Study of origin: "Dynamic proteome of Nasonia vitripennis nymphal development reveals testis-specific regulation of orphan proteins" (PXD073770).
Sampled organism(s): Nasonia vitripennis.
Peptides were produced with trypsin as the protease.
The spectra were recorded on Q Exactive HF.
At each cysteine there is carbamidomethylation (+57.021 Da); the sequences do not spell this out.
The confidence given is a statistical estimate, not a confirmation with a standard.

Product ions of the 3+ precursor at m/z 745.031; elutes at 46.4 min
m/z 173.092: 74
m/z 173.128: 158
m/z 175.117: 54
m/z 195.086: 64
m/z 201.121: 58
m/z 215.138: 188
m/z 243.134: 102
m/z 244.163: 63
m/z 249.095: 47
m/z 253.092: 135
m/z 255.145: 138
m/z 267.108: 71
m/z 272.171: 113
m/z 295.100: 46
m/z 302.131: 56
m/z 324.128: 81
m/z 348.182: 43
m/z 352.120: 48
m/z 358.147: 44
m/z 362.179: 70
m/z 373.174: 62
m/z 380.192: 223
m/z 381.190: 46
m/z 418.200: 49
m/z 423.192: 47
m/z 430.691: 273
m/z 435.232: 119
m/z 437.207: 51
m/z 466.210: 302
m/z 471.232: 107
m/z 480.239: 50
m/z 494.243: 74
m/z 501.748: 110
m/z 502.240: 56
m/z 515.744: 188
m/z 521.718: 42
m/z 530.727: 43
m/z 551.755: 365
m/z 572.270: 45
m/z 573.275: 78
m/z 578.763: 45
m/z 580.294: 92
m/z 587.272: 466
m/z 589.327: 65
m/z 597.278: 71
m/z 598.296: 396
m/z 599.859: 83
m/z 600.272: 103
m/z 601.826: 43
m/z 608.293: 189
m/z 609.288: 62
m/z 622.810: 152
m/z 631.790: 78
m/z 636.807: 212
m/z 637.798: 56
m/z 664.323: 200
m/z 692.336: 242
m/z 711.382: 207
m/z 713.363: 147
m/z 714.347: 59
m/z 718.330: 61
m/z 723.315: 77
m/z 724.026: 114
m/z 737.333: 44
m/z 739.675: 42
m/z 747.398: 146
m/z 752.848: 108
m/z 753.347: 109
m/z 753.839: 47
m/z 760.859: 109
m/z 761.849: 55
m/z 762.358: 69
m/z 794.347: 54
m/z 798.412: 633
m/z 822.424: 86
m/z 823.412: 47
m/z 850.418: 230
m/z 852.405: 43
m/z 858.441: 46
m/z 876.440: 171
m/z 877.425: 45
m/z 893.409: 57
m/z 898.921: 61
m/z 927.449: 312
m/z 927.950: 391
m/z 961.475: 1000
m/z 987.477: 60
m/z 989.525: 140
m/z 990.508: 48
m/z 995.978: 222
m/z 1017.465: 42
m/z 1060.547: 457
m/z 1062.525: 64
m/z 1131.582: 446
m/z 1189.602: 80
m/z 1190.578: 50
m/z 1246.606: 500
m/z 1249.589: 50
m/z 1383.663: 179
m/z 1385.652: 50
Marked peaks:
mz,ion
175.117,y1+
272.171,y2+
435.232,y3+
598.296,y4+
711.382,y5+
798.412,y6+
961.475,y7+
1060.547,y8+
1131.582,y9+
1246.606,y10+
1383.663,y11+
692.336,y11++
760.859,y12++
927.449,y15++
995.978,y16++
664.323,y16+++
243.134,b2+
380.192,b3+
437.207,b4+
600.272,b5+
713.363,b6+
850.418,b7+
987.477,b8+
494.243,b8++
551.755,b9++
587.272,b10++
636.807,b11++
761.849,b13++
255.145,y2-NH3+
362.179,b3-H2O+
348.182,b6-H2O++
752.848,b13-H2O++
215.138,a2+
822.424,a7+
173.128,int SI-CO
195.086,int HG
201.121,int SI
249.095,int EH-H2O
253.092,int HD
267.108,int EH
324.128,int EHG
358.147,int HGY
471.232,int HGYL
753.347,b13-H2O++ isotope
762.358,b13++ isotope
927.950,y15++ isotope
Putative peptide: LEHGYLHHDAVYSIYYPR (prob. 99%)
Calculated mass: 2232.0752 Da
Bond coverage: 16 of 17
From protein: Uncharacterized protein (100118565, A0A7M6UW47)
Precursor neutral mass: 2232.071 Da
Probably co-isolated: TAEEALESAGLASNK [z=2] - b2+ 173.092, y6+ 589.327, y8+ 747.398, y9+ 876.440, y10+ 989.525, y12+ 1189.602